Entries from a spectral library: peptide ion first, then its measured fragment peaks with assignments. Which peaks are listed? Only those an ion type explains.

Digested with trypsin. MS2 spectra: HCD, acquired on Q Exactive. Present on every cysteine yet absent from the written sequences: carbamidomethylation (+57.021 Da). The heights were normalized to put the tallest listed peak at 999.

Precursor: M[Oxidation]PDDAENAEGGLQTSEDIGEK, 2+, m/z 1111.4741
129.103 77 (y1-18);
147.113 213 (y1);
245.096 78 (b2);
333.177 824 (y3);
342.112 105 (b3-18);
360.125 93 (b3);
446.261 439 (y4);
475.151 94 (b4);
528.186 73 (b5-18);
546.189 228 (b5);
561.287 247 (y5);
611.233 122 (b6-64);
675.232 133 (b6);
690.330 118 (y6);
777.360 333 (y7);
860.295 91 (b8);
878.416 406 (y8);
1006.459 338 (y9);
1079.480 487 (precursor-64(2+));
1102.467 270 (precursor-18(2+));
1119.536 89 (y10);
1176.567 251 (y11);
1233.594 999 (y12);
1362.646 548 (y13);
1433.690 391 (y14);
1547.733 397 (y15);
1676.745 108 (y16);
1677.760 213 (y16 M+1)
Probability: 99%

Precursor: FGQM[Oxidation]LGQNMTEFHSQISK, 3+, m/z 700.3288
101.072 432 (imm. Q);
104.053 212 (imm. M);
110.072 220 (imm. H);
120.081 999 (imm. F);
129.102 354 (y1-18);
130.087 208 (y1-17);
147.113 452 (y1);
186.087 241 (internal GQ);
205.098 148 (b2);
234.146 432 (y2);
261.127 112 (internal M[Oxidation]L);
276.101 274 (internal QM[Oxidation]);
333.121 106 (internal GQM[Oxidation]);
333.158 259 (b3);
480.191 191 (b4);
562.320 262 (y5);
661.317 206 (y11(2+));
694.654 103 (precursor-17(3+));
745.341 149 (y13-17(2+));
753.853 435 (y13(2+));
810.393 214 (y14(2+));
810.894 235 (y14(2+) M+1);
846.451 299 (y7);
883.916 162 (y15(2+));
975.493 275 (y8);
1076.541 329 (y9);
1207.576 104 (y10);
1321.621 129 (y11)
Probability: 99%

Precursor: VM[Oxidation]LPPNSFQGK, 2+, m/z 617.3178
101.072 34 (imm. Q);
120.081 369 (imm. F);
129.103 218 (y1-18);
130.087 124 (y1-17);
147.113 362 (y1);
183.113 83 (b2-64);
186.088 83 (internal QG);
204.135 32 (y2);
247.111 731 (b2);
296.198 36 (b3-64);
360.195 162 (b3);
393.250 142 (b4-64);
437.726 237 (y8(2+));
566.291 35 (y5);
650.332 60 (b6-18);
671.316 34 (internal PPNSFQ);
738.346 44 (b7-17);
777.390 194 (y7);
856.434 41 (y8-18);
857.422 39 (y8-17);
874.443 999 (y8);
987.526 270 (y9)
Probability: 99%

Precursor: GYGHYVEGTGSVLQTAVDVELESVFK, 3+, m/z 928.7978
101.072 397 (imm. Q);
120.081 503 (imm. F);
129.103 247 (y1-18);
136.076 304 (imm. Y);
147.113 210 (y1);
212.103 277 (internal QT-18);
230.114 197 (internal QT);
242.150 589 (internal LQ);
277.154 232 (y2-17);
294.181 399 (y2);
301.153 157 (internal QTA);
442.267 152 (internal VLQT);
480.284 375 (y4);
545.734 431 (b11-18(2+));
554.736 179 (b11(2+));
578.235 190 (b5);
595.267 280 (b12-18(2+));
609.326 219 (y5);
677.304 294 (b6);
722.413 285 (y6);
766.362 213 (b15-18(2+));
775.366 184 (b15(2+));
806.346 308 (b7);
851.452 410 (y7);
950.525 313 (y8);
964.415 179 (b9);
1065.549 969 (y9);
1090.464 376 (b11-18);
1108.473 476 (b11);
1164.616 999 (y10);
1189.528 422 (b12-18);
1207.542 634 (b12);
1235.658 543 (y11);
1320.625 423 (b13);
1336.703 618 (y12);
1447.742 215 (y13-17);
1464.766 257 (y13);
1577.846 167 (y14)
Probability: 99%